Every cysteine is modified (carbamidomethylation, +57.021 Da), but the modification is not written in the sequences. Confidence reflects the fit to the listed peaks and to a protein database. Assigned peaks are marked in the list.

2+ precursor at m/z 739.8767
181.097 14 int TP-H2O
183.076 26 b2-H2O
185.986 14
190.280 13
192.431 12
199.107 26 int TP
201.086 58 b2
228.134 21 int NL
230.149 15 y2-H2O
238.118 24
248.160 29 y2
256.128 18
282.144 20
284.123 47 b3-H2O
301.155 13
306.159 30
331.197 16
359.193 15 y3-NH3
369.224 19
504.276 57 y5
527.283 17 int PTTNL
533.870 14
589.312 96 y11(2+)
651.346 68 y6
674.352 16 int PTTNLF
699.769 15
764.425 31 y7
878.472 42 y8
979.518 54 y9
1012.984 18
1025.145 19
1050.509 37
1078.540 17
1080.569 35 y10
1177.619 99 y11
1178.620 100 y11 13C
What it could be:
#1 EATPTTNLFGAQTK, 99%
PTMs: none | Formula: C64H103N17O23 | Bonds covered: 9 of 13 | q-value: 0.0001 | Protein match: Nucleoporin NUP152 (NUP152, G0SDP9) | Residues whose order the peaks leave open: E1-A2, G10-Q12, T13-K14

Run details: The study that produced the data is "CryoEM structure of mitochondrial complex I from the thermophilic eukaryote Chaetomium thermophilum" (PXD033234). Sample species: Thermochaetoides thermophila. Recorded for this sample: material: purified mitochondrial complex I. The enzyme used for digestion was trypsin. The instrument was Orbitrap Fusion Lumos, and the fragmentation method was HCD.